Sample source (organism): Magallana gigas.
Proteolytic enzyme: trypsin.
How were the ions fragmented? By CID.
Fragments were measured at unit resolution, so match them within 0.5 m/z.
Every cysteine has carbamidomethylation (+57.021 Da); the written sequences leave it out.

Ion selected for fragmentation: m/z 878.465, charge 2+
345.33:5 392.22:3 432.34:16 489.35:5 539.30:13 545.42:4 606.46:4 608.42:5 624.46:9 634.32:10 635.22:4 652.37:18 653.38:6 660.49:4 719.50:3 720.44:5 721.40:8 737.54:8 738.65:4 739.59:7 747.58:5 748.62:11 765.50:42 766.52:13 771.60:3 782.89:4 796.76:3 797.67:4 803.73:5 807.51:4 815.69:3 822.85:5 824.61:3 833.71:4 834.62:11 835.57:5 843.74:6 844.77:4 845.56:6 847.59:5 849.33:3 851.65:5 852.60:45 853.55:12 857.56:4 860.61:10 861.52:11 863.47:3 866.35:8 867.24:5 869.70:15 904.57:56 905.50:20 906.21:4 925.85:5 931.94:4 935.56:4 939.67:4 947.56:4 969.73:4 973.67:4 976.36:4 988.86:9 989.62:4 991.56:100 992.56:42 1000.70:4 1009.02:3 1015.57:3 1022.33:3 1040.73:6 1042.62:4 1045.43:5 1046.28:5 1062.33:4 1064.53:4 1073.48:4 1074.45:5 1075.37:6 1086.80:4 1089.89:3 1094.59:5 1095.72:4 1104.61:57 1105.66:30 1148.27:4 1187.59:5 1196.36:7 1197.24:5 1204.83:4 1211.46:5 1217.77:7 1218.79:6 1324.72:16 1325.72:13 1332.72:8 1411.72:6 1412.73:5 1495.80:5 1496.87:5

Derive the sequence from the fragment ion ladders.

The precursor appears at m/z 878.465 with charge 2+; its neutral mass is 1754.915 Da.

Here is the y series, read from the C-terminus and starting from water plus a proton (19.018):
y(n) 345.33: +326.31 = perhaps Y + Y
y(n) 432.34: +87.01 = S
y(n) 545.42: +113.08 = L/I
y(n) 660.49: +115.07 = D
y(n) 807.51: +147.02 = F
y(n) 904.57: +97.06 = P
y(n) 991.56: +86.99 = S
y(n) 1104.61: +113.05 = L/I
y(n) 1217.77: +113.16 = L/I
y(n) 1332.72: +114.95 = D
y(n) 1495.80: +163.08 = Y
Between the last y ion and the whole peptide (MH+): 260.12 = a gap, perhaps E + M, or F + L/I, or L/I + M(+15.99), or P + Y

b series (read from the N-terminus; start 1.007, a proton):
b(n) 539.30: +538.29 = a gap (residues unknown)
b(n) 652.37: +113.07 = L/I
b(n) 765.50: +113.13 = L/I
b(n) 852.60: +87.10 = S
b(n) 1324.72: +472.12 = a gap (residues unknown)
b(n) 1411.72: +87.00 = S
MH+ less water exceeds the last b ion by 326.19, corresponding to perhaps Y + Y

Together the steps give <gap 260.12>YDLLSPFDLS<gap 326.31>, with each open stretch written as its mass. I and L are not distinguished.

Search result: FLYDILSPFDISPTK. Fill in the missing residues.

FL weighs 260.152, for the gap of 260.12.
PTK weighs 326.195, for the gap of 326.31.
Total: 1754.913 Da calculated, 1754.915 Da from the precursor.

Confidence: almost certain, 99%
Fragment annotation: 345.33 y3 | 432.34 y4 | 539.30 b4 | 545.42 y5 | 624.46 a5 | 634.32 b5-H2O | 635.22 b5-H2O M+1 | 652.37 b5 | 653.38 b5 M+1 | 660.49 y6 | 737.54 a6 | 748.62 y13^2 | 765.50 b6 | 766.52 b6 M+1 | 807.51 y7 | 834.62 b7-H2O | 835.57 b7-H2O M+1 | 852.60 b7 | 853.55 b7 M+1 | 869.70 prec-H2O^2 | 904.57 y8 | 905.50 y8 M+1 | 991.56 y9 | 992.56 y9 M+1 | 1104.61 y10 | 1105.66 y10 M+1 | 1217.77 y11 | 1218.79 y11 M+1 | 1324.72 b11 | 1325.72 b11 M+1 | 1332.72 y12 | 1411.72 b12 | 1412.73 b12 M+1 | 1495.80 y13 | 1496.87 y13 M+1